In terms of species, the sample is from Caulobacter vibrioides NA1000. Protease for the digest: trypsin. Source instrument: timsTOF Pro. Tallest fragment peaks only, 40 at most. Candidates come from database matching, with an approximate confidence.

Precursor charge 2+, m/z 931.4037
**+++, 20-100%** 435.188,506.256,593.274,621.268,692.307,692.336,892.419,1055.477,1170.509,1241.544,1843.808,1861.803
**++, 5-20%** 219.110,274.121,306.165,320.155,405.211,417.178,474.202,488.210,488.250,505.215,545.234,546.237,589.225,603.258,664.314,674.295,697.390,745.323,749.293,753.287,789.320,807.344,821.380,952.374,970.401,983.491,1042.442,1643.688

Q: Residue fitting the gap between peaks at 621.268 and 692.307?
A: Gap 71.039: alanine (A), residue mass 71.037.

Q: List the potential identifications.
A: FATDWADYAEWTTER - very strong

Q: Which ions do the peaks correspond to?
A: {"y3 +TER": 405.211, "y4 +T": 506.256, "y5 +W": 692.336, "y6 +E": 821.380, "y7 +A": 892.419, "y8 +Y": 1055.477, "y9 +D": 1170.509, "y10 +A": 1241.544, "y13 +TDW": 1643.688, "b2 +FA": 219.110, "b4 +TD": 435.188, "b5 +W": 621.268, "b6 +A": 692.307, "b7 +D": 807.344, "b8 +Y": 970.401, "y4-H2O": 488.250, "b4-H2O": 417.178, "b5-H2O": 603.258, "b6-H2O": 674.295, "b7-H2O": 789.320, "b8-H2O": 952.374, "a5": 593.274, "a6": 664.314, "precursor": 1861.803, "internal ATDW": 474.202}

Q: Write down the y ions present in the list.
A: y3, y4, y5, y6, y7, y8, y9, y10 and y13.

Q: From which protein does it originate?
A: tRNA (guanine-N(7)-)-methyltransferase (trmB, B8GX04), residues 166 to 180.